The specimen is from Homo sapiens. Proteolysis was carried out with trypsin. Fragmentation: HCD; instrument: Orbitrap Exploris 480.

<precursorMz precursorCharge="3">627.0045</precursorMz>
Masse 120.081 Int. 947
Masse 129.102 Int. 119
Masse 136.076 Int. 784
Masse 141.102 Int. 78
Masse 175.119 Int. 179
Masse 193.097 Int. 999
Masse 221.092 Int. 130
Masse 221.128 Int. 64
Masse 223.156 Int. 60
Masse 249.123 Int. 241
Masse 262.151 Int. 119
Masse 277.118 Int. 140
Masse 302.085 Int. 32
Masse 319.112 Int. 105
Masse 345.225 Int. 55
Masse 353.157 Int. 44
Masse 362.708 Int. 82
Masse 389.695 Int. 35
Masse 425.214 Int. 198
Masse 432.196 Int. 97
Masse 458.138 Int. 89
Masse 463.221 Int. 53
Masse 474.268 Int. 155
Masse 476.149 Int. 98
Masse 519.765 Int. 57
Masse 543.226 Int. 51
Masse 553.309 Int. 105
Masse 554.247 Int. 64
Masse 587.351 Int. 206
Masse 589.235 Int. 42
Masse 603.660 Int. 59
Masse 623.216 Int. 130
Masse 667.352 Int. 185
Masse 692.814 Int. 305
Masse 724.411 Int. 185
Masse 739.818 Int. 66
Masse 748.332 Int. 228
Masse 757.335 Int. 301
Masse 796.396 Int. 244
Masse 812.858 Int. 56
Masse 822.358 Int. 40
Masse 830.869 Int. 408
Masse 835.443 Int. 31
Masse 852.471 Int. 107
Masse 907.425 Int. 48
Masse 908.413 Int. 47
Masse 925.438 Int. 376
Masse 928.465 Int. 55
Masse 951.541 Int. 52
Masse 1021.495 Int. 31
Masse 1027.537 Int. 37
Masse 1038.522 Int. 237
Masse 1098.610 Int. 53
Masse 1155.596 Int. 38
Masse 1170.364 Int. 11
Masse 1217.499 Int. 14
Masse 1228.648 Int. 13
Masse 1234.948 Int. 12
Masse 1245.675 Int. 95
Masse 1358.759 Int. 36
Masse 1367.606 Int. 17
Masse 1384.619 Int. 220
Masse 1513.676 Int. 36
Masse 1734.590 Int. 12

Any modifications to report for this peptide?
Nope.

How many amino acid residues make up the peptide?
Number of residues: 16.

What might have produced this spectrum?
APSQHIFFVQHIEAVR (confident, 99%)

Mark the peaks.
120.08 F immonium | 141.10 a_2 | 175.12 y_1 | 345.23 y_3 | 353.16 SQH internal | 362.71 y_6++ | 474.27 y_4 | 587.35 y_5 | 724.41 y_6 | 835.44 y_7-NH3 | 852.47 y_7 | 928.47 b_8 | 951.54 y_8 | 1027.54 b_9 | 1098.61 y_9 | 1155.60 b_10 | 1228.65 y_10-NH3 | 1245.68 y_10 | 1358.76 y_11

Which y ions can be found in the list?
y1, y3, y4, y5, y6, y7, y8, y9, y10 and y11.

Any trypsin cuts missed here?
None.

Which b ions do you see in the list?
b8, b9 and b10.